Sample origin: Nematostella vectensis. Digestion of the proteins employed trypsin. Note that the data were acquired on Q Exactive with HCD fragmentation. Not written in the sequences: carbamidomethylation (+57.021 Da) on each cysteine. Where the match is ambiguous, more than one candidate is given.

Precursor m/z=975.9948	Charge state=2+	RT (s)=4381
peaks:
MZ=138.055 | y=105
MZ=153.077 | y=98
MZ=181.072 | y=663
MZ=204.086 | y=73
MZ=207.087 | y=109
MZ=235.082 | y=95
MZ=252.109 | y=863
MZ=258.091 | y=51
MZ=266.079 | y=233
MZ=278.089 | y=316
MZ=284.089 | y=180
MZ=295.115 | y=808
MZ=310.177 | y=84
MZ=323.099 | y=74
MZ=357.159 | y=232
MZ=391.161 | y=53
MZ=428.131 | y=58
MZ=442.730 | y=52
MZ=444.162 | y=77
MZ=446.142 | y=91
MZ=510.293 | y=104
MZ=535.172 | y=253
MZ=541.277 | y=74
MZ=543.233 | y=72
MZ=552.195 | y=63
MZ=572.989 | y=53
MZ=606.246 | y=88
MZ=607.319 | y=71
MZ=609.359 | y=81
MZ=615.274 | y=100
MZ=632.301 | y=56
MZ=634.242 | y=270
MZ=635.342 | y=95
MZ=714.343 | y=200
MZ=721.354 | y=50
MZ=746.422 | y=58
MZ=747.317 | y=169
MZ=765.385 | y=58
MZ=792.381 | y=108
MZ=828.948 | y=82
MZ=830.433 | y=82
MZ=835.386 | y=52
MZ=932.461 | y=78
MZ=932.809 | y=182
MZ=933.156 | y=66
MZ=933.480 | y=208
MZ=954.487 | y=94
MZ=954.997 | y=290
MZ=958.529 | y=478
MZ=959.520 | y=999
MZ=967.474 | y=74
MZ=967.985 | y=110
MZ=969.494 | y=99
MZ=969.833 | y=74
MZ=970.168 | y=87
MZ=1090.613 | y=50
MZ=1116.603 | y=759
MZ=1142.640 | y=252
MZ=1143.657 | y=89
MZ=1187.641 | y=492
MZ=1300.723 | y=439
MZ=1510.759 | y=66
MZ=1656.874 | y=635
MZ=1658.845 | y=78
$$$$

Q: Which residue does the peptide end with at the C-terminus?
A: The residue is lysine (K).

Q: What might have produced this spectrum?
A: (carb)-HNPCVLAPTTAHVSLYK (85%); or none of these (15%)

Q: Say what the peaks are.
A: [(310.177, "y2 +YK"), (510.293, "y4 +SL"), (609.359, "y5 +V"), (746.422, "y6 +H"), (1116.603, "y10"), (1187.641, "y11 +A"), (1300.723, "y12 +L"), (1656.874, "y15 +PCV"), (828.948, "y15(2+)"), (181.072, "b1 +(carb)-H"), (295.115, "b2 +N"), (552.195, "b4 +PC"), (835.386, "b7 +VLA"), (721.354, "b13(2+)"), (278.089, "b2-17"), (535.172, "b4-17"), (634.242, "b5-17"), (747.317, "b6-17"), (153.077, "a1"), (967.474, "parent-17(2+)"), (258.091, "internal PC"), (357.159, "internal PCV"), (541.277, "internal PCVLA"), (607.319, "internal PTTAHV")]

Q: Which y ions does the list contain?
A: y2, y4, y5, y6, y10, y11, y12 and y15.